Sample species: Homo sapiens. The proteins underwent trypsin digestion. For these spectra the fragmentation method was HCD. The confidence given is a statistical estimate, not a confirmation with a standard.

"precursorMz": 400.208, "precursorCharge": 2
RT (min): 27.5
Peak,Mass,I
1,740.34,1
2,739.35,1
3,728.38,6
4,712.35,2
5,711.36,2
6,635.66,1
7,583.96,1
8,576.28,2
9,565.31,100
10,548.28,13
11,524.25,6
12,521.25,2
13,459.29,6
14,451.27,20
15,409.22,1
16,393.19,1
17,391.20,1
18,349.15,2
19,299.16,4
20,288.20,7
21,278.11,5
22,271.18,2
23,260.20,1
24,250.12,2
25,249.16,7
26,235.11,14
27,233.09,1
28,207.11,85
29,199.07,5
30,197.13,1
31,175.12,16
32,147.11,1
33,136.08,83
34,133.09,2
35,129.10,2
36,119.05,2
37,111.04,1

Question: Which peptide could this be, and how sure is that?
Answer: {"AYNYIR": "98%"}

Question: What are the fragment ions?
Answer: immonium Y (136.08), y1 (175.12), a2 (207.11), b2 (235.11), int YN-CO (250.12), y2-NH3 (271.18), int YN (278.11), y2 (288.20), b3 (349.15), int NYI (391.20), y3 (451.27), y4-NH3 (548.28), y4 (565.31), y5 (728.38)

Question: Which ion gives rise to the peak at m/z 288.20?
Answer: The ion y2 accounts for m/z 288.20: the last 2 residues (IR), charge 1+.